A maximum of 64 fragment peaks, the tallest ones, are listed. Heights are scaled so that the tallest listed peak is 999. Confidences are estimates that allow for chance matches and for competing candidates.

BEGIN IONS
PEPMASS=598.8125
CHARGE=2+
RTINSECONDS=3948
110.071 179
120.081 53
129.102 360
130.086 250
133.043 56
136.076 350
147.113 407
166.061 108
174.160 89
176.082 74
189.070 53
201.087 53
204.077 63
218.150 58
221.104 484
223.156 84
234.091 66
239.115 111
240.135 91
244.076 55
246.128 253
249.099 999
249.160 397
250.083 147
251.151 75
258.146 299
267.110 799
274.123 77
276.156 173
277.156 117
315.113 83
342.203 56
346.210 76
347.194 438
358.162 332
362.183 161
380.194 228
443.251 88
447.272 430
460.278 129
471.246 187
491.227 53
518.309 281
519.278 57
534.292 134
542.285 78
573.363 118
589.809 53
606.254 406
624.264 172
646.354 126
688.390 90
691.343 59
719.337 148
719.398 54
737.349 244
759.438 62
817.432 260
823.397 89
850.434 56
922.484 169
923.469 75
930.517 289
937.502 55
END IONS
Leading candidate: EHIEDLIAEK
P(correct): 0.99
PTMs: none | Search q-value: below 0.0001 | Organism: Fusobacterium nucleatum | Precursor neutral mass: 1195.610 Da | Order not shown by the fragments: none
Identified fragments: H immonium (110.071); y1-H2O (129.102); y1-NH3 (130.086); y1 (147.113); int AE (201.087); int HI-CO (223.156); a2 (239.115); b2-H2O (249.099); int HI (251.151); y2-H2O (258.146); b2 (267.110); y2 (276.156); int DLI (342.203); y3 (347.194); int IED (358.162); b3-H2O (362.183); b3 (380.194); y4-NH3 (443.251); y4 (460.278); int IEDL (471.246); b4-H2O (491.227); y9++ (534.292); y5 (573.363); precursor-H2O++ (589.809); b5-H2O (606.254); b5 (624.264); y6 (688.390); b6-H2O (719.337); b6 (737.349); y7 (817.432); b7 (850.434); y8 (930.517)

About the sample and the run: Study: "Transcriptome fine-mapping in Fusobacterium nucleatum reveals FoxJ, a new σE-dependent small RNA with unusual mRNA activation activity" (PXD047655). Taxon: Fusobacterium nucleatum subsp. nucleatum ATCC 23726. Recorded for this sample: strain: ATCC 23726; material: cells; genome: NZ_CP028109.1. Digestion was done with trypsin. Spectra were recorded on Orbitrap Fusion using HCD fragmentation.